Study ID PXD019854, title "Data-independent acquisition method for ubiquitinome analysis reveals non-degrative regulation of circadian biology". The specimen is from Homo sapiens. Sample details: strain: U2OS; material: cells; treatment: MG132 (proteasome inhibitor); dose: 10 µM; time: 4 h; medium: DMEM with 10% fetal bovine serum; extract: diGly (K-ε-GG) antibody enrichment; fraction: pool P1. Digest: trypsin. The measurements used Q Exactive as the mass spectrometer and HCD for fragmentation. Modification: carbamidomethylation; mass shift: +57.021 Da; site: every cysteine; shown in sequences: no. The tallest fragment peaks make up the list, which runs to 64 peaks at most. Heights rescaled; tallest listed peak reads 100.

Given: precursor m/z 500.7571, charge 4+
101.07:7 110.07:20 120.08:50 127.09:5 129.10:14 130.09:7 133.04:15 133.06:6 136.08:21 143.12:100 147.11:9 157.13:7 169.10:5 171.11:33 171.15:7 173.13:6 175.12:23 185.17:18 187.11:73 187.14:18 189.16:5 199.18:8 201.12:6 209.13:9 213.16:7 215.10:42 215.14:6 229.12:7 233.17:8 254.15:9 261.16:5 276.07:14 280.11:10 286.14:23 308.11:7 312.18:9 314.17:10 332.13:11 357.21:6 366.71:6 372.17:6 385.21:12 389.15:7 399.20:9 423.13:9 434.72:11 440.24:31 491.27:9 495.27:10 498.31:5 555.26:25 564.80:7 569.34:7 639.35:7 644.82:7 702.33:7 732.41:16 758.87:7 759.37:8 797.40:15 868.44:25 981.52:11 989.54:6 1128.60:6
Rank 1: AVDVVLDCFLAK[+114.0429]DGAHR (0.99)
Elemental formula: C86H138N26O27S | Monoisotopic mass: 1998.9945 Da | Mass error: +2.4 ppm | Share of listed intensity explained: 76% | Cleavages seen: 14 of 16 | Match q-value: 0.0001 | Protein's organism: Homo sapiens | Measured neutral mass: 1998.999 Da | Order taken from the database: A1-V2, G14-A15
Ion assignments: 110.07 imm(H) | 120.08 imm(F) | 133.04 imm(C(cam)) | 143.12 a2 | 171.11 b2 | 175.12 y1 | 185.17 int(VL-28) | 187.11 int(VD-28) | 201.12 int(LD-28) | 213.16 int(VL) | 215.10 int(VD) | 229.12 int(LD) | 233.17 int(FL-28) | 261.16 int(FL) | 276.07 int(DC) | 280.11 int(CF-28) | 286.14 b3 | 308.11 int(CF) | 312.18 y2 | 314.17 int(VDV) | 357.21 a4 | 385.21 b4 | 389.15 int(LDC) | 399.20 y6(2+) | 423.13 int(DCF) | 434.72 y7(2+) | 440.24 y4 | 491.27 y8(2+) | 555.26 y5 | 564.80 y9(2+) | 644.82 y10(2+) | 702.33 y11(2+) | 758.87 y12(2+) | 759.37 y12(2+) M+1 | 797.40 y6 | 868.44 y7 | 981.52 y8 | 1128.60 y9